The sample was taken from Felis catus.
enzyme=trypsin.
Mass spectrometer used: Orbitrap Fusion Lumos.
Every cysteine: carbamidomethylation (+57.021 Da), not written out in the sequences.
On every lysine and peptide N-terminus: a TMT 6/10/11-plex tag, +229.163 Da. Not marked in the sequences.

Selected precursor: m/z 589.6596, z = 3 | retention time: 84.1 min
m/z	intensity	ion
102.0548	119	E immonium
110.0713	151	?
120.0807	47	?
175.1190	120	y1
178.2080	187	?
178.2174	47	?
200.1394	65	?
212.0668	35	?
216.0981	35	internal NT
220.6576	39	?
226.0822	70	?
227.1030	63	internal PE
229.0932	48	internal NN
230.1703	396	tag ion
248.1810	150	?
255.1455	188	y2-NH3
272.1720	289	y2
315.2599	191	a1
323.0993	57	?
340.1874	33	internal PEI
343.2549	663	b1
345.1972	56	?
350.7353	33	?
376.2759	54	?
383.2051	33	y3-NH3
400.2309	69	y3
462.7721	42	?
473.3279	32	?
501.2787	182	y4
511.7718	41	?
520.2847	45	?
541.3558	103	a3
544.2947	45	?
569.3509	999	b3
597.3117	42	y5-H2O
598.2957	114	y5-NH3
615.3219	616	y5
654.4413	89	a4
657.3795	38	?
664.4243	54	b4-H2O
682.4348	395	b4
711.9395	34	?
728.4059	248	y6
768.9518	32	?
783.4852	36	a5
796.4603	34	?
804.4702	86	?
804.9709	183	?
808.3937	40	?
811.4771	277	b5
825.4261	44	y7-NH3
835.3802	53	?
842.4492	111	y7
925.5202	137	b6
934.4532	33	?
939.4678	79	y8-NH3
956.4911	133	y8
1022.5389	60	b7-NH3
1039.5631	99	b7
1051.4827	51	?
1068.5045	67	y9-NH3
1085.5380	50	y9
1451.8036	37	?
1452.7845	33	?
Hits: {"IPEIENNLNTQPR": "near certain, 99%"}
Modifications: only the fixed ones; Calculated mass: 1765.9526 Da; Intensity explained: 77%; Protein's organism: Felis catus; Stretches of unproven order: P2-E3